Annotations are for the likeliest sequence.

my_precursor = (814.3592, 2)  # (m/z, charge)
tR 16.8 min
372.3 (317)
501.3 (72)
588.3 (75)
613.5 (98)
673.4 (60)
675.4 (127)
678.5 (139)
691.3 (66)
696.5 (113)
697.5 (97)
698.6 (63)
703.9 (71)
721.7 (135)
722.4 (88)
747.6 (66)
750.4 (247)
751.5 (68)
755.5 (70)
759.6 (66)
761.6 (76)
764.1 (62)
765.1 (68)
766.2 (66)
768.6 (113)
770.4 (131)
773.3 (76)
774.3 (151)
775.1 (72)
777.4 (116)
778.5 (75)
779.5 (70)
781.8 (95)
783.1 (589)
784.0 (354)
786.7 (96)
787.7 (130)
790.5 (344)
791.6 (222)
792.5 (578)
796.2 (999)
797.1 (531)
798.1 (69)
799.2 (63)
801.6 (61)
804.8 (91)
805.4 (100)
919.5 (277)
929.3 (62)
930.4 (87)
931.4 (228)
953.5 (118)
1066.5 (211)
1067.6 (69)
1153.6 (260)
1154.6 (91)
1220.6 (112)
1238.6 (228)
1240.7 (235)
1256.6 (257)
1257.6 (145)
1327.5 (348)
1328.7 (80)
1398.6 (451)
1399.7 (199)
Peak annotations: y(4) (372.3); y(5) (501.3); y(6) (588.3); y(7) (675.4); y(8) (790.5); y(9) (919.5); y(10) (1066.5); y(11) (1153.6); y(12) (1240.7); y(13) (1327.5); y(14) (1398.6); y(15)^2+ (764.1); b(9) (953.5); b(12) (1256.6); b(12)-H2O (1238.6); precursor-H2O^2+ (805.4); y(8) 13C (791.6); y(10) 13C (1067.6); y(11) 13C (1154.6); b(12) 13C (1257.6); y(13) 13C (1328.7); y(14) 13C (1399.7)
Ranking:
1. TQASSSFQ(deam)DSSQ(deam)PAGK | 0.95
Mods: deamidation on Q8 and deamidation on Q12; Formula: C66H102N18O30; Calculated monoisotopic mass: 1626.7009 Da; Error: +1.8 ppm; Backbone bonds with an ion: 12 of 15; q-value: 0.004; Source protein: 28S rRNA (cytosine(4447)-C(5))-methyltransferase (NOP2, P46087); Protein positions: 670-685; Organism: Homo sapiens; Precursor neutral mass: 1626.704 Da; Order not shown by the fragments: P13-K16

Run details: Material from Homo sapiens was analysed. Experimental condition: strain: HEK293T; material: cells; treatment: bait: MALAT1-targeting guide RNA; method: CARPID proximity labelling, LC-MS/MS. Digestion: trypsin. Expect fragment mass errors of up to 0.5 m/z.